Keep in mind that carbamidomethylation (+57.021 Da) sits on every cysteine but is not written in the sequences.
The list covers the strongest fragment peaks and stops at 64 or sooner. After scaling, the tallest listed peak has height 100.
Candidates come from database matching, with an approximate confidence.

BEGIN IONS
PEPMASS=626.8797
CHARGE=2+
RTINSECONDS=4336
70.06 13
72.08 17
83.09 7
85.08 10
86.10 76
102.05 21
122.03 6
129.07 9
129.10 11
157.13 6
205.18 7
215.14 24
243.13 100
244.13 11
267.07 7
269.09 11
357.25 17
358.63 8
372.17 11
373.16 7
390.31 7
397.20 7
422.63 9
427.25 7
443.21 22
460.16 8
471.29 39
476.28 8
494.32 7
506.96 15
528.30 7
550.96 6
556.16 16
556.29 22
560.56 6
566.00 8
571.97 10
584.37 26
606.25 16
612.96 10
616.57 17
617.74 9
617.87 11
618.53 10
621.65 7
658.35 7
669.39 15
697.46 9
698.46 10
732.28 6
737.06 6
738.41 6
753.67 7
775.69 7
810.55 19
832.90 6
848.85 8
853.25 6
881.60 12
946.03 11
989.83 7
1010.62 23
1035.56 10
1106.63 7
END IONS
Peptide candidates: {"LEEALLINPLK": 0.99}
Modified residues: none
Theoretical neutral mass: 1251.7438 Da
Mass error: +0.8 ppm
Explained intensity: 55%
From protein: Mitochondrial import receptor subunit TOM20 (L484_001647, W9SL37)
Residues: 65-75
Stretches of unproven order: L1-E2, P9-L10
Annotation: {"y3": 357.25, "y4": 471.29, "y5": 584.37, "y6": 697.46, "y7": 810.55, "y8": 881.60, "y9": 1010.62, "b2": 243.13, "b3": 372.17, "b4": 443.21, "b5": 556.29, "b6": 669.39, "b10": 1106.63, "a2": 215.14, "a5": 528.30, "prec-H2O²⁺": 617.87, "int. EALL": 427.25, "imm(P)": 70.06, "imm(L/I)": 86.10, "imm(E)": 102.05}

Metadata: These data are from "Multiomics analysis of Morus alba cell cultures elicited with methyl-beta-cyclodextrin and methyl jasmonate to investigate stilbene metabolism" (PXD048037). The sample originates from Morus alba. The sample: material: suspension culture cells; extract: total protein, phenol extraction, tryptic digest; time: 24 h. Proteins were proteolysed with trypsin. Data were collected with CID fragmentation on 6550 iFunnel Q-TOF LC/MS.